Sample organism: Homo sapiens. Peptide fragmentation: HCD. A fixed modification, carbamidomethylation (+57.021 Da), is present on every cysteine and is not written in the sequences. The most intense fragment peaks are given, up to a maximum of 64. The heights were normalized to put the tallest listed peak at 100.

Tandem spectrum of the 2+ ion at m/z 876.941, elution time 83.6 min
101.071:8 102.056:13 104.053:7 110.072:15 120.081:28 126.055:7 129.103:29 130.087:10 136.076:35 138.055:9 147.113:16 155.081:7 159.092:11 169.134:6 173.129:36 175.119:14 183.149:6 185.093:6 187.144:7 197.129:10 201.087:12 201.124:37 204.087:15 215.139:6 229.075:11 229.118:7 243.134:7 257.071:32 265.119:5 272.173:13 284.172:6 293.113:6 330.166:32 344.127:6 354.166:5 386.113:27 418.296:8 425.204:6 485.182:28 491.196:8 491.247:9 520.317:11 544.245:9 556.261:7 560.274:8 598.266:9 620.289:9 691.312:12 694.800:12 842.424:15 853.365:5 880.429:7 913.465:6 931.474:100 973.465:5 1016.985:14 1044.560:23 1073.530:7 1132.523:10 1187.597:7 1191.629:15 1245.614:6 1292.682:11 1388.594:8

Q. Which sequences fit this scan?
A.
  SLEMTFIPTIEDTGKA (99%)

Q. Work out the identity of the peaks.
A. 102.056 E immonium, 104.053 M immonium, 120.081 F immonium, 173.129 a2, 201.124 b2, 330.166 b3, 491.247 y5, 544.245 b5-18, 556.261 int. PTIED, 620.289 y6, 691.312 b6-18, 913.465 y9-18, 931.474 y9, 1044.560 y10, 1191.629 y11, 1292.682 y12